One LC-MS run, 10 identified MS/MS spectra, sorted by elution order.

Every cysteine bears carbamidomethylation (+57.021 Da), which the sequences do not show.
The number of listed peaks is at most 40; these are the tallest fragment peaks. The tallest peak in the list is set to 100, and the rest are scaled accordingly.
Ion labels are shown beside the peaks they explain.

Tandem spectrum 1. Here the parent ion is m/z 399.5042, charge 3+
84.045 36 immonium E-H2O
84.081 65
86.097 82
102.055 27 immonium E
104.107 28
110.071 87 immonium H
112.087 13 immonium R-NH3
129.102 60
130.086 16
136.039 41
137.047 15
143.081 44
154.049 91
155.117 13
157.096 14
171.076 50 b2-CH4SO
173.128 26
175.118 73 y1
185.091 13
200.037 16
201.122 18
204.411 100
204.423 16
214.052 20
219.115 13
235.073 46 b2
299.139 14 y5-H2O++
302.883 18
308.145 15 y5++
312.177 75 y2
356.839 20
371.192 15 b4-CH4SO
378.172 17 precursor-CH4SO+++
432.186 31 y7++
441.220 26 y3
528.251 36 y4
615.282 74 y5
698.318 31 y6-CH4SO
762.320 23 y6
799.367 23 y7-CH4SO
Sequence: SM[+15.9949]VTM[+15.9949]SSEHR (99%)

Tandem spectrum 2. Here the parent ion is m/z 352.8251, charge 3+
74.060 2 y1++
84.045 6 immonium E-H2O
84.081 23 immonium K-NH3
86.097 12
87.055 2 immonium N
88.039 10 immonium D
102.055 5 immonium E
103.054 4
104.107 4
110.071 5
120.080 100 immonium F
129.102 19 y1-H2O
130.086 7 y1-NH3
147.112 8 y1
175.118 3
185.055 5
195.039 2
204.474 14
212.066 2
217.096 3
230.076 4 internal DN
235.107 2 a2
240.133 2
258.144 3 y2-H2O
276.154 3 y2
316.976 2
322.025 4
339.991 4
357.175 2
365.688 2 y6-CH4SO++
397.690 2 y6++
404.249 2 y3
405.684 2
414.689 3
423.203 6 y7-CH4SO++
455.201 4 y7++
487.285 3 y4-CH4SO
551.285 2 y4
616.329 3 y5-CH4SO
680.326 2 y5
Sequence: FDNEM[+15.9949]KEK (99%)

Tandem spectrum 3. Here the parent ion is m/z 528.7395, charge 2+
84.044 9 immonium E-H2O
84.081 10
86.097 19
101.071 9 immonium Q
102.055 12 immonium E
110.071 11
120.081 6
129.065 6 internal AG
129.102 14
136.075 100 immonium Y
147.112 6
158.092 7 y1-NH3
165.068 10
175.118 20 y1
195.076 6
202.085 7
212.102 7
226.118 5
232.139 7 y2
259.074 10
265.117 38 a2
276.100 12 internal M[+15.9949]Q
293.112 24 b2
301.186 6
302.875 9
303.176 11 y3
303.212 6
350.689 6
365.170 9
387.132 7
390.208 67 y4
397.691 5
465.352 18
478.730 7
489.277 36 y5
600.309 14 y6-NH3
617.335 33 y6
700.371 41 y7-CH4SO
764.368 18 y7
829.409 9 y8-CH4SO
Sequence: YEM[+15.9949]QVSAGR (99%)

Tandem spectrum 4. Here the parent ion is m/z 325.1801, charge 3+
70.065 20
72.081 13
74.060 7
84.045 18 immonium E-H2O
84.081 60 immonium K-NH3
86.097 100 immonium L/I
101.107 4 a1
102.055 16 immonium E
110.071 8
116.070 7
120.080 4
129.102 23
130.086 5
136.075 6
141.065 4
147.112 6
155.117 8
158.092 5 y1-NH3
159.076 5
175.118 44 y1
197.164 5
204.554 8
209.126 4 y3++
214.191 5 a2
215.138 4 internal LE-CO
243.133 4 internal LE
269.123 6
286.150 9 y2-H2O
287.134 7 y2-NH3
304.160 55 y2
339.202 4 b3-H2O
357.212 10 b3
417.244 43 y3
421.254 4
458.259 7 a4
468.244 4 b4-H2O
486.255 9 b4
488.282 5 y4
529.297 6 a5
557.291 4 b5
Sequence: KIDEALER (99%)

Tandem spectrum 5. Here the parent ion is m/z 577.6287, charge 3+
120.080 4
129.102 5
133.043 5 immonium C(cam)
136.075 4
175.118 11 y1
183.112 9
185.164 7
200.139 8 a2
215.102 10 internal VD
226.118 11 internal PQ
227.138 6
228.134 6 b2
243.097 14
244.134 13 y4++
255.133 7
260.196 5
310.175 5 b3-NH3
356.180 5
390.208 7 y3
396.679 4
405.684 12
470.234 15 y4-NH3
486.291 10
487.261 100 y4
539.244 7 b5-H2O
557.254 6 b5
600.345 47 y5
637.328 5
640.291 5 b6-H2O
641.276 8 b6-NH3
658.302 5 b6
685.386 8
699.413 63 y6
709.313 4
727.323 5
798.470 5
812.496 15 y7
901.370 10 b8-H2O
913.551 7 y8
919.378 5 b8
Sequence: QVVDDTCTLVIPQSR (99%)

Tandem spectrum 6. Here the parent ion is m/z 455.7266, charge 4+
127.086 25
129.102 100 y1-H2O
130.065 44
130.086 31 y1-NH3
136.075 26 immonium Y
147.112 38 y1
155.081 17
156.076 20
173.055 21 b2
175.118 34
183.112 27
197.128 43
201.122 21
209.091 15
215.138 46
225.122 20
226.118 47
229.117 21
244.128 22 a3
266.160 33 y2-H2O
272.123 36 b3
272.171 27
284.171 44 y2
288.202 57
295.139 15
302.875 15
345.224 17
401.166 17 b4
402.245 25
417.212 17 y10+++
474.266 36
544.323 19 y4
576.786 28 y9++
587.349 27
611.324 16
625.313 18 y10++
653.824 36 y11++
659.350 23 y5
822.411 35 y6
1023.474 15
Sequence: DGVELGPSDKYDFLHK (99%)

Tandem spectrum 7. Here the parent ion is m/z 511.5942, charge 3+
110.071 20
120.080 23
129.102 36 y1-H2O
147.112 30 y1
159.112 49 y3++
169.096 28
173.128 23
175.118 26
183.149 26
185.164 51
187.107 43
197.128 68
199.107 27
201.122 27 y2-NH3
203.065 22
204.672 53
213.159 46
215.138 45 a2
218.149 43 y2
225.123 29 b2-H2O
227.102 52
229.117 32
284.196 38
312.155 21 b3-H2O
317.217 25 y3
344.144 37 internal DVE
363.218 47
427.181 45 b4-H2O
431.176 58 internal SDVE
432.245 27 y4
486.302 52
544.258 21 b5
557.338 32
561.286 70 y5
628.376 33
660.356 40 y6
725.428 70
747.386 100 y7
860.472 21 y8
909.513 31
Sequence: EISDVEISVEDVAK (99%)
Likely also present: VLALPEPSPAAPTLR, charge 3, m/z 511.30; its peaks: y1 175.12, b2 213.16, b3 284.20, y4 486.30, y5 557.34, y6 628.38, y7 725.43, y9 909.51

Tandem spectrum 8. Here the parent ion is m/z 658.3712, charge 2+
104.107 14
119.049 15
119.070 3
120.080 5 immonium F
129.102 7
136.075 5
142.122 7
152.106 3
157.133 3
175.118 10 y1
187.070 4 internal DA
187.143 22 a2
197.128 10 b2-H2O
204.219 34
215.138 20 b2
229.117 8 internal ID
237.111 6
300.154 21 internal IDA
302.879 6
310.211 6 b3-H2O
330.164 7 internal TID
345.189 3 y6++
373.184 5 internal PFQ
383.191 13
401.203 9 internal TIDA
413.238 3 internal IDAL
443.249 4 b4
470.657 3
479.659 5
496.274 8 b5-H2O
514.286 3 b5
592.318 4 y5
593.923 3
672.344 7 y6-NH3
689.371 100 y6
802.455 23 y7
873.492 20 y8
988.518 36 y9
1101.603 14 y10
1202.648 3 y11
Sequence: LTIDALPFQAAR (99%)

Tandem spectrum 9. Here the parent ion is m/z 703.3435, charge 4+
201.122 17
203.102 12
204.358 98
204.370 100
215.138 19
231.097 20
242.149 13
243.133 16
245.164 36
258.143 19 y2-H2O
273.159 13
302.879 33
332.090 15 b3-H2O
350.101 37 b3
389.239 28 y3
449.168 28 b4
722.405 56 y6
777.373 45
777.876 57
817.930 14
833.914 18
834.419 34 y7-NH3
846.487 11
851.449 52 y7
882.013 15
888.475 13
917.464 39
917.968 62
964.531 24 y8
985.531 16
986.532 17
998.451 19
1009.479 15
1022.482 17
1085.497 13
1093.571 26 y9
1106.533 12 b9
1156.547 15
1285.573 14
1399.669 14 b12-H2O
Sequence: DSM[+15.9949]VLTWTRPVDDGGAEIEGYILEK (90%)

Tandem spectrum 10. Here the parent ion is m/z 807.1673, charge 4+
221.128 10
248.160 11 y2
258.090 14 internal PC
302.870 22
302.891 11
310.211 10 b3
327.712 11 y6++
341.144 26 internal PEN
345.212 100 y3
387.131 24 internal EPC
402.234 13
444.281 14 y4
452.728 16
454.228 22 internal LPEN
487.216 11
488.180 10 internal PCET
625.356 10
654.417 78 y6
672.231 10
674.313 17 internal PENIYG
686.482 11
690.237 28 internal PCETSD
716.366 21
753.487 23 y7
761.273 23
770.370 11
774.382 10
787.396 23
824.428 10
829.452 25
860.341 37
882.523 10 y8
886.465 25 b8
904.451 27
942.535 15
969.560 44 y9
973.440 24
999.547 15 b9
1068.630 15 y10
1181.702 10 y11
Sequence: VLPENIYGIGEPCETSDAVLVSEVPLVPTK (90%)

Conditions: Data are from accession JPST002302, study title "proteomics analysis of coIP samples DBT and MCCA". Organism(s): Mus musculus. The sample: genotype: wild type; treatment: anti-MCCA antibody pull-down. Digestion: trypsin. Mass spectrometer Q Exactive, fragmentation HCD.